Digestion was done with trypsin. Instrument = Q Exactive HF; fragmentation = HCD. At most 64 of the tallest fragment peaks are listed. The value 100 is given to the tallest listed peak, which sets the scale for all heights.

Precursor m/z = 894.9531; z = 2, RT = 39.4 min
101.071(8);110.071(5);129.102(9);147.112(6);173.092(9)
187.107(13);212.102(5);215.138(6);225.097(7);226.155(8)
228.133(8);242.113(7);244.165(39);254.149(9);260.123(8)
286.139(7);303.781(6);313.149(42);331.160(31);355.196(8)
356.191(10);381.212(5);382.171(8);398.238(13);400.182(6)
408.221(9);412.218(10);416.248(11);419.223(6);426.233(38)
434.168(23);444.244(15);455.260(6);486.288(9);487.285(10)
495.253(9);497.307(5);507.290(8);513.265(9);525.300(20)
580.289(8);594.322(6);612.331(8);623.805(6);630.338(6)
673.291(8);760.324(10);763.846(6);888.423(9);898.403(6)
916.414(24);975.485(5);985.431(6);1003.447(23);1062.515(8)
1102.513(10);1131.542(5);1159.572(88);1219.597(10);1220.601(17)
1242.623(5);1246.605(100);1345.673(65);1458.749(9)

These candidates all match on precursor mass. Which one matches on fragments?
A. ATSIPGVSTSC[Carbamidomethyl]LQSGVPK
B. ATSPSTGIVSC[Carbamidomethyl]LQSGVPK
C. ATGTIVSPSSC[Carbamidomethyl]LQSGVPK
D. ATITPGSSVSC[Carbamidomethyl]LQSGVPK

C

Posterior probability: 0.90
Ions assigned: {"Q immonium": 101.071, "y1-H2O": 129.102, "y1": 147.112, "b2": 173.092, "internal-VS": 187.107, "b3-H2O": 212.102, "internal-TI": 215.138, "y2-H2O": 226.155, "internal-TGT-H2O": 242.113, "y2": 244.165, "internal-GVP": 254.149, "internal-TGT": 260.123, "b4-H2O": 313.149, "b4": 331.160, "a5": 416.248, "b5-H2O": 426.233, "b5": 444.244, "y5": 487.285, "b6-H2O": 525.300, "y11++": 580.289, "b7-H2O": 612.331, "y12++": 623.805, "b7": 630.338, "internal-PSSC[Carbamidomethyl]LQ": 673.291, "y9": 975.485, "y10": 1062.515, "y11": 1159.572, "y12": 1246.605, "y13": 1345.673, "y14": 1458.749}